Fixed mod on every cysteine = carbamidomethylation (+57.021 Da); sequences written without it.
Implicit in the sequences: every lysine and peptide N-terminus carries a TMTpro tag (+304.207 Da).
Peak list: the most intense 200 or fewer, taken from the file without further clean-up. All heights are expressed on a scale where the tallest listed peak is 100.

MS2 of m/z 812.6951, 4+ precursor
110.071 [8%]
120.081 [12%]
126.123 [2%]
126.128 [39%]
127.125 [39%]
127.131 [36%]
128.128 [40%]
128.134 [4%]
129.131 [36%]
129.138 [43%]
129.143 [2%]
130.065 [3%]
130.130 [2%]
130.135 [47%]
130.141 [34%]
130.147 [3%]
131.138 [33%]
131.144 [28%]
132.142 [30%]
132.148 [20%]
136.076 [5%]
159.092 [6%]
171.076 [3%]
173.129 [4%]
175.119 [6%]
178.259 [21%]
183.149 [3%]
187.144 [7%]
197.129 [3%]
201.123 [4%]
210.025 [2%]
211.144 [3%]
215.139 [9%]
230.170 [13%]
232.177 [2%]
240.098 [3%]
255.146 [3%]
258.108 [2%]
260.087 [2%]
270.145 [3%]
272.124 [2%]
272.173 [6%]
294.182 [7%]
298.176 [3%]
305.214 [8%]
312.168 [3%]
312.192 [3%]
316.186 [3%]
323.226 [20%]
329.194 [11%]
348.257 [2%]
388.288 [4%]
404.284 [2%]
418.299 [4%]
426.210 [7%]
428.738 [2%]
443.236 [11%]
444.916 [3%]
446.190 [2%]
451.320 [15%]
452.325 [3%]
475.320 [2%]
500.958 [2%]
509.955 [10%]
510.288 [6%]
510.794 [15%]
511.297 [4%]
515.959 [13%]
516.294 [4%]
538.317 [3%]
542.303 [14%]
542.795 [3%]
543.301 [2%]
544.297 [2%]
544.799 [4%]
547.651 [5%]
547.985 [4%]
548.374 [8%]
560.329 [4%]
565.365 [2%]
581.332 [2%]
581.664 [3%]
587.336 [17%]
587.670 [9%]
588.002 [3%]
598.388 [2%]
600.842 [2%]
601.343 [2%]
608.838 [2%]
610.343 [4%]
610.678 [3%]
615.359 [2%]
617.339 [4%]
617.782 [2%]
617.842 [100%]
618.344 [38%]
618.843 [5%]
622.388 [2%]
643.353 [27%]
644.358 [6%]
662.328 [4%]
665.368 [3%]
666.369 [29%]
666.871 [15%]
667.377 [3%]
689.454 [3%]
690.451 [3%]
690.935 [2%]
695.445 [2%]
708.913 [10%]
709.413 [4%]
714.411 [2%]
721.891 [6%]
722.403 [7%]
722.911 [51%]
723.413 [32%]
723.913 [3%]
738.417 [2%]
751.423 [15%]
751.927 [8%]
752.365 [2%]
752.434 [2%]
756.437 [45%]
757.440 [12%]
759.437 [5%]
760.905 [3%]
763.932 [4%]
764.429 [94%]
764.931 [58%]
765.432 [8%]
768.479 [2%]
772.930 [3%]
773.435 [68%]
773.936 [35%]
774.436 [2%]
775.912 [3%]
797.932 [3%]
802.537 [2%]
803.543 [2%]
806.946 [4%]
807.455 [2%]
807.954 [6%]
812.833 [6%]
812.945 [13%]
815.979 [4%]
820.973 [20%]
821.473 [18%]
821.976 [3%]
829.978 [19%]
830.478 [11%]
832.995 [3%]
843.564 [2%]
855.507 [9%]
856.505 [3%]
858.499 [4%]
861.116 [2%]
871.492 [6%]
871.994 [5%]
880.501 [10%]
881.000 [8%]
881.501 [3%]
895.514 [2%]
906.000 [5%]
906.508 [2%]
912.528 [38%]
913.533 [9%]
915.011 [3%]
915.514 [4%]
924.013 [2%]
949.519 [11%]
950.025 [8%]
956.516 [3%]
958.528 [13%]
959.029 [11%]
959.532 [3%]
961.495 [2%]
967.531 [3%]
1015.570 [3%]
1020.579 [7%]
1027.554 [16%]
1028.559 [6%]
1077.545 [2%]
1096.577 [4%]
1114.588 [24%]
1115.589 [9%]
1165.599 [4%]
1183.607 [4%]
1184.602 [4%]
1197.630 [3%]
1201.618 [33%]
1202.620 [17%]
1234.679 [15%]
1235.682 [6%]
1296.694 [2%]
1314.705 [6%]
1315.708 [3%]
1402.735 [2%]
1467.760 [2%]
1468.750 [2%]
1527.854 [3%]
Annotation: y1 +R at 175.12; y2 +P at 272.17; y3 +G at 329.19; y4 +N at 443.24; y5 +V at 542.30; y6 +T at 643.35; y7 +L at 756.44; y8 +V at 855.51; y9 +G at 912.53; y10 +D at 1027.55; y11 +S at 1114.59; y12 +S at 1201.62; y13 +L at 1314.71; b6 at 1020.58; b6^2 at 510.79; b7^2 +V at 560.33; b8 +D at 1234.68; b8^2 at 617.84; b9^2 +P at 666.37; b10^2 +L at 722.91; b11^2 +T at 773.44; b12^2 +I at 829.98; b13^2 +T at 880.50; b14^2 +S at 924.01; b15^2 +S at 967.53; y2-NH3 at 255.15; y3-NH3 at 312.17; y4-NH3 at 426.21; y11-H2O at 1096.58; y12-H2O at 1183.61; y13-H2O at 1296.69; b8-H2O^2 at 608.84; b11-H2O at 1527.85; b11-H2O^2 at 764.43; b12-H2O^2 at 820.97; b13-H2O^2 at 871.49; b14-H2O^2 at 915.01; b15-H2O^2 at 958.53; b16-NH3^2 at 1015.57; int. SL-CO at 173.13; int. IP-CO at 183.15; int. LT-CO at 187.14; int. LT-H2O at 197.13; int. SL at 201.12; int. IP at 211.14; int. LT at 215.14; int. SDG at 260.09; int. DGV at 272.12; int. PLT-H2O at 294.18; int. TIT-H2O at 298.18; int. PLT at 312.19; int. TIT at 316.19; imm. Y at 136.08; intact tag at 305.21; reporter ion at 126.12; reporter ion at 126.13; reporter ion at 127.13; reporter ion at 127.13; reporter ion at 128.13; reporter ion at 128.13; reporter ion at 129.13; reporter ion at 129.14; reporter ion at 129.14; reporter ion at 130.13; reporter ion at 130.14; reporter ion at 130.14; reporter ion at 130.15; reporter ion at 131.14; reporter ion at 131.14; reporter ion at 132.14; reporter ion at 132.15; b6^2 13C at 511.30; b8^2 13C at 618.34; b8^2 13C2 at 618.84; y6 13C at 644.36; b9^2 13C at 666.87; b9^2 13C2 at 667.38; b10^2 13C at 723.41; b10^2 13C2 at 723.91; y7 13C at 757.44; b11-H2O^2 13C at 764.93; b11-H2O^2 13C2 at 765.43; b11^2 13C at 773.94; b11^2 13C2 at 774.44; b12-H2O^2 13C at 821.47; b12-H2O^2 13C2 at 821.98; b12^2 13C at 830.48; y8 13C at 856.51; b13-H2O^2 13C at 871.99; b13^2 13C at 881.00; b13^2 13C2 at 881.50; y9 13C at 913.53; b14-H2O^2 13C at 915.51; b15-H2O^2 13C at 959.03; b15-H2O^2 13C2 at 959.53; y10 13C at 1028.56; y11 13C at 1115.59; y12-H2O 13C at 1184.60; y12 13C at 1202.62; b8 13C at 1235.68; y13 13C at 1315.71
Best candidate: YRIPADVDPLTITSSLSSDGVLTVNGPR
ID confidence: 99%
PTMs: only the fixed ones
Molecular formula: C136[13C]7H236N36[15N]2O47
Theoretical neutral mass: 3246.7421 Da
Precursor mass error: +2.8 ppm
Explained intensity: 77%
Bonds covered: 22 of 27
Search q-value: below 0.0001
From protein: Alpha-crystallin B chain (Cryab, P23927)
Neutral mass: 3246.751 Da

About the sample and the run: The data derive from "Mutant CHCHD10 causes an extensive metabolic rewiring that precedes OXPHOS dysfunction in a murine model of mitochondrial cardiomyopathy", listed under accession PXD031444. Origin (species): Mus musculus. Experimental condition: material: heart. Proteolysis was carried out with trypsin. Note that the data were acquired on Orbitrap Fusion Lumos with HCD fragmentation.